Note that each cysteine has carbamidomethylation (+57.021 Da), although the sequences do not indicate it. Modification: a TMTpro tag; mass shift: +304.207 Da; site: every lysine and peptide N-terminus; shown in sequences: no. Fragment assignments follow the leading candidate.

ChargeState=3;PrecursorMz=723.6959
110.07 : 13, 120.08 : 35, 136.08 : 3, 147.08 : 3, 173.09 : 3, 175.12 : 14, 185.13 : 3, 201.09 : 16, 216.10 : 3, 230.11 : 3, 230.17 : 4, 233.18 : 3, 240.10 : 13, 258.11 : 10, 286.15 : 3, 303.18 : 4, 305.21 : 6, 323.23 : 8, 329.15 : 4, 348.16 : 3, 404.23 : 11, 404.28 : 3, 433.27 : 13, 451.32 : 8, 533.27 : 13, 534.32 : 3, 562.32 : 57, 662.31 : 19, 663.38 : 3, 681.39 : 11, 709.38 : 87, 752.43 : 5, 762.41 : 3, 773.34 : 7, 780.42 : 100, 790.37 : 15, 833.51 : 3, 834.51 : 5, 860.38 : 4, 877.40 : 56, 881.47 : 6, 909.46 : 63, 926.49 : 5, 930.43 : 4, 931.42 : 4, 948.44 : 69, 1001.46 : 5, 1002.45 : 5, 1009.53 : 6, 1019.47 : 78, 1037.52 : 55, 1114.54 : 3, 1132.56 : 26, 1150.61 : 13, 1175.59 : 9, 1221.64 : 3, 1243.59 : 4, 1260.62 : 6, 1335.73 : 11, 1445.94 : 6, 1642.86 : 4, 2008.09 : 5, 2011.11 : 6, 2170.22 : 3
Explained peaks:
120.08 → F immonium
173.09 → internal-AE-CO
175.12 → y1
185.13 → internal-LA
201.09 → internal-AE
216.10 → internal-SQ
230.11 → internal-TQ
240.10 → internal-EQ-H2O
258.11 → internal-EQ
286.15 → y2-NH3
303.18 → y2
305.21 → cleaved tag
329.15 → internal-AEQ
348.16 → internal-EFA
404.23 → y3
433.27 → b1
533.27 → y4
534.32 → a2
562.32 → b2
662.31 → y5
681.39 → a3
709.38 → b3
752.43 → a4
762.41 → b4-H2O
773.34 → y6-NH3
780.42 → b4
790.37 → y6
860.38 → y7-NH3
877.40 → y7
881.47 → a5
909.46 → b5
930.43 → y8-H2O
931.42 → y8-NH3
948.44 → y8
1001.46 → y9-H2O
1002.45 → y9-NH3
1009.53 → a6
1019.47 → y9
1037.52 → b6
1114.54 → y10-H2O
1132.56 → y10
1150.61 → b7
1221.64 → b8
1243.59 → y11-NH3
1260.62 → y11
Possible sequences:
- QEFAEQLAASQEETQR (confidence 0.99)
PTMs: only the fixed ones; Elemental formula: C85[13C]7H146N24[15N]2O34; Matched intensity: 89%; Backbone bonds with an ion: 15 of 15; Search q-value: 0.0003; Neutral mass: 2168.066 Da; Stretches of unproven order: none

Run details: The sample material stems from Rattus norvegicus. Sample conditions: material: hippocampus; time: aged (70 weeks old at start); tmt mix: ethanol gavage and water gavage rats; fraction: 13. The digest was prepared with trypsin. Instrument | Q Exactive HF.